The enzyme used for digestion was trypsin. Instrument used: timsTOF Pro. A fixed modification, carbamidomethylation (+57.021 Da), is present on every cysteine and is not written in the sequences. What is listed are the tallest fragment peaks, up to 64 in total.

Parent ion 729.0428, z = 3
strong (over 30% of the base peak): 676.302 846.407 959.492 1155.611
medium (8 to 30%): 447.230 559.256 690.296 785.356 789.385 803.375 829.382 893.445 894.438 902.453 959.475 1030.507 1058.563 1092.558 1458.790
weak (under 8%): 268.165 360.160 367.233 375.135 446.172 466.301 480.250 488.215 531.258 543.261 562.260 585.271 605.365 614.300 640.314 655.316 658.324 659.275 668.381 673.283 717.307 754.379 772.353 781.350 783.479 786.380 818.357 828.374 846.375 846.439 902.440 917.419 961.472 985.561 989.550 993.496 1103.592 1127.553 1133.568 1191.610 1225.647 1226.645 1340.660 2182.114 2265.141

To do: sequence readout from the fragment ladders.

Converting the precursor at m/z 729.0428 (3+) to neutral mass gives 2184.107 Da.

The y series goes from the C-terminus, and its starting value is water plus a proton (19.018):
y ion 447.230: +428.212 = a gap, not read here
y ion 562.260: +115.030 = D
y ion 676.302: +114.042 = N
y ion 789.385: +113.083 = L/I
y ion 846.407: +57.022 = G
y ion 959.492: +113.085 = L/I
y ion 1058.563: +99.071 = V
y ion 1155.611: +97.048 = P
Final y -> MH+: 1029.50 = a gap, not read here

b ladder, read from the N-terminal end, beginning with a proton (1.007):
b ion 360.160: +359.153 = a gap, not read here
b ion 488.215: +128.055 = Q
b ion 559.256: +71.041 = A
b ion 690.296: +131.040 = M
b ion 803.375: +113.079 = L/I
b ion 902.453: +99.078 = V
b ion 959.475: +57.022 = G
b ion 1030.507: +71.032 = A
b ion 1127.553: +97.046 = P

These singly charged ions give only part of the sequence: <gap 359.153>QAMLVGAPVLGLND<gap 428.212>. Leu and Ile weigh the same, so both are written L.

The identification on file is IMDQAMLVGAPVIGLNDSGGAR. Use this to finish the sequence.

Gap 359.153 -> IMD (359.151)
Gap 428.212 -> SGGAR (428.213)
Total: 2184.103 Da calculated, 2184.107 Da from the precursor.

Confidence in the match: very high
Identified fragments: 447.230 -> y5+ | 562.260 -> y6+ | 676.302 -> y7+ | 789.385 -> y8+ | 846.407 -> y9+ | 959.492 -> y10+ | 480.250 -> y10++ | 1058.563 -> y11+ | 1155.611 -> y12+ | 360.160 -> b3+ | 488.215 -> b4+ | 559.256 -> b5+ | 690.296 -> b6+ | 803.375 -> b7+ | 902.453 -> b8+ | 959.475 -> b9+ | 1030.507 -> b10+ | 1127.553 -> b11+ | 1226.645 -> b12+ | 659.275 -> y7-NH3+ | 772.353 -> y8-NH3+ | 829.382 -> y9-NH3+ | 531.258 -> a5+ | 268.165 -> int(APV) | 367.233 -> int(PVIG) | 375.135 -> int(MDQ) | 446.172 -> int(MDQA)